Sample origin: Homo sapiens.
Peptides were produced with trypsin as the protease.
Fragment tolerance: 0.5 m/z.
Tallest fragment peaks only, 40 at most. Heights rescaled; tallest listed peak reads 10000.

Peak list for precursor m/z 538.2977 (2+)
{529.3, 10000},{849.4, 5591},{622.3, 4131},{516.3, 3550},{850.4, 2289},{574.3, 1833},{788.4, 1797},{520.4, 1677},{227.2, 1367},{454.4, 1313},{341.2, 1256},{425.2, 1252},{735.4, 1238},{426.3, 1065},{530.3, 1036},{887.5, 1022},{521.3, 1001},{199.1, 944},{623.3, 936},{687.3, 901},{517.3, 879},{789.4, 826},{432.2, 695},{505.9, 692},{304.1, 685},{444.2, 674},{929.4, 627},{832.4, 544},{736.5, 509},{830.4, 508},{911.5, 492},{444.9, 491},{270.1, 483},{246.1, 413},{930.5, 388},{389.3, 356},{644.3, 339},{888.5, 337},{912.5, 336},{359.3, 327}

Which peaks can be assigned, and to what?
y2 +ER at 304.1, y3 +Q at 432.2, y4 +W(kyn) at 622.3, y5 +I at 735.4, y6 +N at 849.4, y6^2 at 425.2, b2 +LL at 227.2, b3 +N at 341.2, b4 +I at 454.4, b5 +W(kyn) at 644.3, y5-H2O^2 at 359.3, y6-NH3 at 832.4, a2 at 199.1, precursor-H2O^2 at 529.3, y4 isotope at 623.3, y5 isotope at 736.5, y6 isotope at 850.4

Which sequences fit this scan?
{"LLNIW(kyn)QER": "probable, 90%"}